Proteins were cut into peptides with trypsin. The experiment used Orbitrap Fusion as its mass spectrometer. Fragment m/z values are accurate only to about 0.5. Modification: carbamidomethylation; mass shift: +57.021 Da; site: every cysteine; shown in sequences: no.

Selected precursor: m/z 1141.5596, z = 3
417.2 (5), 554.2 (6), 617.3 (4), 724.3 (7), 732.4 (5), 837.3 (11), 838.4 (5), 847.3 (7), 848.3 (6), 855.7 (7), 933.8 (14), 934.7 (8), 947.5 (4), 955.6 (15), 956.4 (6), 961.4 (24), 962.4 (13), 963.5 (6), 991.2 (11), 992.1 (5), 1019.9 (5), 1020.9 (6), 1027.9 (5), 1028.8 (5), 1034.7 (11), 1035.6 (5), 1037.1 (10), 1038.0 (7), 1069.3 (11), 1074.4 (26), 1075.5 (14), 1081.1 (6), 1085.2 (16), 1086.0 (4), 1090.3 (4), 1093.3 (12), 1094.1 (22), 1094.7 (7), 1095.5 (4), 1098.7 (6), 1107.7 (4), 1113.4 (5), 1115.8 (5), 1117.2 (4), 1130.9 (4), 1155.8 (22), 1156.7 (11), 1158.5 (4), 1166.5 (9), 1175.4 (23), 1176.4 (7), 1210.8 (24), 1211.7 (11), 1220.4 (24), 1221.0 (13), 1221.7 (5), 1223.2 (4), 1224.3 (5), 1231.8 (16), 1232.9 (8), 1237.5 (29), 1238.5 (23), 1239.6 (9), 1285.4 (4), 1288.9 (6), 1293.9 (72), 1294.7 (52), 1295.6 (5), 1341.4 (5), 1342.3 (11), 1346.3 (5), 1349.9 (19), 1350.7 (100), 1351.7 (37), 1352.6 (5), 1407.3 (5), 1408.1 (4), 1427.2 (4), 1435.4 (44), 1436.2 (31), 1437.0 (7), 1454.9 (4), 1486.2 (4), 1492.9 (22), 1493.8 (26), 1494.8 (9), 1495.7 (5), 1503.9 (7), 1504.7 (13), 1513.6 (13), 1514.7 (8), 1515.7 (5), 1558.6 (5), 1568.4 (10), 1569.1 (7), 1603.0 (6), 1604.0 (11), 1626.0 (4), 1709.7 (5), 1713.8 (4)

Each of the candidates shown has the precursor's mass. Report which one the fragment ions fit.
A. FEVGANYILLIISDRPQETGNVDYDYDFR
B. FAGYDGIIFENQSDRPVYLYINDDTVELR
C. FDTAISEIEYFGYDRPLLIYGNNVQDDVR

B
Matched b and y fragment ions: 5 for A, 36 for B and 3 for C.

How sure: 99%
Assignments: 1350.7 (y11) | 1293.9 (y21²⁺) | 1435.4 (y24²⁺) | 1351.7 (y11 13C) | 1237.5 (y10) | 1074.4 (y9) | 1220.4 (y20²⁺) | 961.4 (y8) | 1175.4 (b20²⁺) | 1238.5 (y10 13C) | 1492.9 (y25²⁺) | 1155.8 (y19²⁺) | 1349.9 (y22²⁺) | 1231.8 (b21²⁺) | 955.6 (b17²⁺) | 933.8 (y15²⁺) | 1075.5 (y9 13C) | 962.4 (y8 13C) | 1513.6 (y12) | 1093.3 (b19²⁺) | 1034.7 (y17²⁺) | 991.2 (y16²⁺) | 837.3 (b8) | 1037.1 (b18²⁺) | 1568.4 (b27²⁺) | 1166.5 (b20-NH3²⁺ or b20-H2O²⁺) | 1514.7 (y12 13C) | 847.3 (y7) | 724.3 (b7) | 1503.9 (b26²⁺) | 554.2 (b5) | 1098.7 (y18²⁺) | 1603.0 (y27²⁺) | 732.4 (y6) | 1709.7 (y14) | 417.2 (y3) | 838.4 (b8 13C) | 1113.4 (b10) | 1346.3 (b23²⁺) | 1713.8 (b15) | 617.3 (y5)